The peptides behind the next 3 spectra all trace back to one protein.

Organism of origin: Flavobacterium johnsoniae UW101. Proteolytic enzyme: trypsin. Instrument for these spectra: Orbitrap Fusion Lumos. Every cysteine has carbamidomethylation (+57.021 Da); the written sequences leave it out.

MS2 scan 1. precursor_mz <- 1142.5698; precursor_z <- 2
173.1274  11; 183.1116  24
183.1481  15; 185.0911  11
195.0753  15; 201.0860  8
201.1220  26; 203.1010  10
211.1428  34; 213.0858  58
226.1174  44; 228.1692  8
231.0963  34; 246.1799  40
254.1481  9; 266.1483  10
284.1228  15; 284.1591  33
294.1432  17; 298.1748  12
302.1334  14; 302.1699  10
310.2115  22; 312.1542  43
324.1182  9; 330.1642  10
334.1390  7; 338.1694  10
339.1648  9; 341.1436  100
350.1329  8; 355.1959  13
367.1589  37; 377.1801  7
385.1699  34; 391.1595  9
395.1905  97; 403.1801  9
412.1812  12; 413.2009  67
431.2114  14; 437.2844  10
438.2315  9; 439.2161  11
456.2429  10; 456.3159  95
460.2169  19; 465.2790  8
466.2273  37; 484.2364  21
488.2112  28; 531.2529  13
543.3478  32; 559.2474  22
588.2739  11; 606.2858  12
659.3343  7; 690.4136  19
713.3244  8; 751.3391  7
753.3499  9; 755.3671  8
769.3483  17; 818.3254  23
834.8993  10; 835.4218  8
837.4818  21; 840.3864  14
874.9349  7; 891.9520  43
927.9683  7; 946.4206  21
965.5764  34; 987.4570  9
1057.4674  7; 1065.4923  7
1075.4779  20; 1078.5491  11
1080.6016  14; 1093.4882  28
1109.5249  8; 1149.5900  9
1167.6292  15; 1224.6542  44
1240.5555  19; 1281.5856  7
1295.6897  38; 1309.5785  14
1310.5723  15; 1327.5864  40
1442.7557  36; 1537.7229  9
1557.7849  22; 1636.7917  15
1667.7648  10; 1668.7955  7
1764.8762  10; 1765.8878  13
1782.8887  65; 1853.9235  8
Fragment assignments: [(246.1799, "y2 +VK"), (456.3159, "y4 +PL"), (543.3478, "y5 +S"), (690.4136, "y6 +F"), (837.4818, "y7 +F"), (965.5764, "y8 +K"), (1080.6016, "y9 +D"), (1167.6292, "y10 +S"), (1224.6542, "y11 +G"), (1295.6897, "y12 +A"), (1442.7557, "y13 +F"), (1557.7849, "y14 +D"), (1782.8887, "y16 +PQ"), (891.9520, "y16(2+)"), (1853.9235, "y17 +A"), (231.0963, "b2 +ET"), (330.1642, "b3 +V"), (431.2114, "b4 +T"), (228.1692, "y2-H2O"), (1764.8762, "y16-H2O"), (213.0858, "b2-H2O"), (312.1542, "b3-H2O"), (413.2009, "b4-H2O"), (484.2364, "b5-H2O"), (203.1010, "a2"), (302.1699, "a3"), (298.1748, "internal-SPL"), (310.2115, "internal-PLV"), (334.1390, "internal-DFA"), (341.1436, "internal-PQD"), (391.1595, "internal-QDF"), (412.1812, "internal-APQD"), (488.2112, "internal-PQDF"), (559.2474, "internal-PQDFA"), (1765.8878, "y16-H2O+i")]
Possible sequences:
* ETVTAPQDFAGSDKFFSPLVK (0.99)

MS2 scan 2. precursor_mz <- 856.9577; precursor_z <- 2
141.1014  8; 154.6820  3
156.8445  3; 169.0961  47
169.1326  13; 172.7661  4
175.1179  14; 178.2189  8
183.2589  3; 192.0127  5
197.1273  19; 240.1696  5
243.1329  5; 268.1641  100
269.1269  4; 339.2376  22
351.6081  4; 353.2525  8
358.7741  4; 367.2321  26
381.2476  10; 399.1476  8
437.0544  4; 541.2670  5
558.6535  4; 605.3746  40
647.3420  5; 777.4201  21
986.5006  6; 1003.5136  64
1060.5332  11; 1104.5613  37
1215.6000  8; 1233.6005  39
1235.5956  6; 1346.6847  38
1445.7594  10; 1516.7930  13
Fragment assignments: [(175.1179, "y1 +R"), (605.3746, "y5"), (777.4201, "y7 +GD"), (1003.5136, "y9 +PE"), (1104.5613, "y10 +T"), (1233.6005, "y11 +E"), (1346.6847, "y12 +I"), (1445.7594, "y13 +V"), (1516.7930, "y14 +A"), (197.1273, "b2 +VP"), (268.1641, "b3 +A"), (367.2321, "b4 +V"), (1215.6000, "y11-H2O"), (169.1326, "a2"), (240.1696, "a3"), (339.2376, "a4"), (141.1014, "internal-PA-CO"), (169.0961, "internal-PA"), (243.1329, "internal-IE"), (381.2476, "internal-PAVI"), (399.1476, "internal-PEGD")]
Possible sequences:
* VPAVIETPEGDFIGIR (0.99)

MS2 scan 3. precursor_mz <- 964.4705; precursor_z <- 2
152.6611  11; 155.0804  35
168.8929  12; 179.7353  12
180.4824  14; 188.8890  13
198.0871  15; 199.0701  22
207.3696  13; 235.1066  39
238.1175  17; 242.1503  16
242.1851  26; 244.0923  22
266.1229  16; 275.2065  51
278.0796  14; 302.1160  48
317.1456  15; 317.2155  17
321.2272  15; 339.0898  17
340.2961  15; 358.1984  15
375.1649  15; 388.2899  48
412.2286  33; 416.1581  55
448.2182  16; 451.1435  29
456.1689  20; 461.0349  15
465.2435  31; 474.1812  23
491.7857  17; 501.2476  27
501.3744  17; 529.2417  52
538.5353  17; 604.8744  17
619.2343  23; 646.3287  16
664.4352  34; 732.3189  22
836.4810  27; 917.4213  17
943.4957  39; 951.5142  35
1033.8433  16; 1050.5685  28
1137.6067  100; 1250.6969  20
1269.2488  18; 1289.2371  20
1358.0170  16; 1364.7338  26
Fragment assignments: [(275.2065, "y2 +KK"), (388.2899, "y3 +I"), (501.3744, "y4 +I"), (664.4352, "y5 +Y"), (836.4810, "y7 +GD"), (951.5142, "y8 +D"), (1050.5685, "y9 +V"), (1137.6067, "y10 +S"), (1250.6969, "y11 +I"), (1364.7338, "y12 +N"), (235.1066, "a2"), (302.1160, "internal-PGM(+15.99)"), (375.1649, "internal-M(+15.99)NI"), (416.1581, "internal-PGM(+15.99)N"), (451.1435, "internal-DGDY"), (529.2417, "internal-PGM(+15.99)NI")]
Possible sequences:
* DFPGM(+15.99)NISVDGDYIIKK (0.99)

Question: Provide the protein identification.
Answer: Dihydrolipoamide acetyltransferase component of pyruvate dehydrogenase complex (Fjoh_4988, A5F9X8).

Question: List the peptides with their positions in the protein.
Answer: ETVTAPQDFAGSDKFFSPLVK (111-131), DFPGMNISVDGDYIIKK (290-306), VPAVIETPEGDFIGIR (397-412).

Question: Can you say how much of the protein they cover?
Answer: 12% (54 of 451 residues).